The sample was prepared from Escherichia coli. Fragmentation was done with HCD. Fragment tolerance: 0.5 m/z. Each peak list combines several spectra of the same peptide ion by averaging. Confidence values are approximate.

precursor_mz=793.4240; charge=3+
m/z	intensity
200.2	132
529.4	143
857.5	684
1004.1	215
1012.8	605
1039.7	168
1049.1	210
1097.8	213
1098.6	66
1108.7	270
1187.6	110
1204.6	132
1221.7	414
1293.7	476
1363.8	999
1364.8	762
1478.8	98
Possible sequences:
- PSVAAAQYNIAANHIDNVQIIR, highly likely
Modifications: none
Elemental formula: C104H168N32O32
Theoretical neutral mass: 2377.2502 Da
Bonds covered: 6 of 21
Annotated peaks: 529.4 = y4, 857.5 = y7, 1221.7 = y10, 1363.8 = y12, 1012.8 = y18++, 1097.8 = y20++, 1204.6 = y10-NH3, 1364.8 = y12 isotope